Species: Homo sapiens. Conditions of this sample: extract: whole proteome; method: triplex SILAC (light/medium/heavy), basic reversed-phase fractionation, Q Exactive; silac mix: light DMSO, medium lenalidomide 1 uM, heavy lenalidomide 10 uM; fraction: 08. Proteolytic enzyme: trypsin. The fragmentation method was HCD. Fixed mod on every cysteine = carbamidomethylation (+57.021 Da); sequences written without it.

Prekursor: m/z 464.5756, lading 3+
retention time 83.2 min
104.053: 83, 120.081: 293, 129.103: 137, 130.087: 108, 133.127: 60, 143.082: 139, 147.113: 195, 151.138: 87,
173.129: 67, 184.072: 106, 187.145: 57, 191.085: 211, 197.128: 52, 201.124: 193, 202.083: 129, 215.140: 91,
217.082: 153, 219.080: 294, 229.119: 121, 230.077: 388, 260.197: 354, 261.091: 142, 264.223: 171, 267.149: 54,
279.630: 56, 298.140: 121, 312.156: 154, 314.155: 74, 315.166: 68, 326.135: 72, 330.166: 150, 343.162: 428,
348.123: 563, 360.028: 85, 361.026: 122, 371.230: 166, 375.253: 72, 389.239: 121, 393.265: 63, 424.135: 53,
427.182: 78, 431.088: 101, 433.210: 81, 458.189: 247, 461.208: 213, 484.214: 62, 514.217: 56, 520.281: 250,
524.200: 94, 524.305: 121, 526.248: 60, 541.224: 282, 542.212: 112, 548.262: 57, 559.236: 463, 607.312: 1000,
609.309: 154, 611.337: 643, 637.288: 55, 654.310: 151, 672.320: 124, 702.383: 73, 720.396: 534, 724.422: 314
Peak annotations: 147.113 y1 +K, 260.197 y2 +I, 389.239 y3 +E, 520.281 y4 +M, 607.312 y5 +S, 720.396 y6 +L, 230.077 b2 +ND, 343.162 b3 +L, 458.189 b4 +D, 559.236 b5 +T, 672.320 b6 +L, 129.103 y1-H2O, 130.087 y1-NH3, 371.230 y3-H2O, 702.383 y6-H2O, 326.135 b3-NH3, 541.224 b5-H2O, 542.212 b5-NH3, 654.310 b6-H2O, 202.083 a2, 315.166 a3, 173.129 internal LS-CO, 187.145 internal TL-CO, 191.085 internal SM-CO, 197.128 internal TL-H2O, 201.124 internal LS, 215.140 internal TL, 217.082 internal DT, 219.080 internal SM, 229.119 internal DL, 261.091 internal ME, 312.156 internal LDT-H2O, 330.166 internal LDT, 348.123 internal SME, 461.208 internal LSME, 104.053 imm. M
Proposed peptides:
- NDLDTLLSMEIK (99%)
Elemental formula: C59H102N14O22S
Theoretical neutral mass: 1390.7014 Da
Precursor error: +2.6 ppm
Intensity explained: 70%